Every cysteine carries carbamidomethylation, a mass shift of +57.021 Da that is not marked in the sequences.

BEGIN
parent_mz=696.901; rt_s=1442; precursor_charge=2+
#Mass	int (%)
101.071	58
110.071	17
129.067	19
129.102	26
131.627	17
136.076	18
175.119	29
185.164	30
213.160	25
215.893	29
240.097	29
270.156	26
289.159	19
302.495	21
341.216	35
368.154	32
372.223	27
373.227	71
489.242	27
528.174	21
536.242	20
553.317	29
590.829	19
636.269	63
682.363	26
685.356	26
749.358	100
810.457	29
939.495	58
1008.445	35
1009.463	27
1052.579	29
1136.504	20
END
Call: VLQIEKEGAIHR, probability 0.99
PTMs: none
Molecular formula: C61H105N19O18
Monoisotopic mass: 1391.7885 Da
Explained intensity: 36%
Bonds covered: 7 of 11
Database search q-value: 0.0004
Annotation: 101.071 is immonium Q | 110.071 is immonium H | 175.119 is y1 | 185.164 is a2 | 213.160 is b2 | 341.216 is b3 | 553.317 is y5 | 590.829 is y10 2+ | 682.363 is y6 | 810.457 is y7 | 939.495 is y8 | 1052.579 is y9

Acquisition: The sample analysed here came from Homo sapiens. Conditions of this sample: material: depleted plasma; treatment: adalimumab; clinical group: axial spondyloarthritis, responder. Peptides were generated by digestion with trypsin. The instrument in this experiment was Q Exactive HF.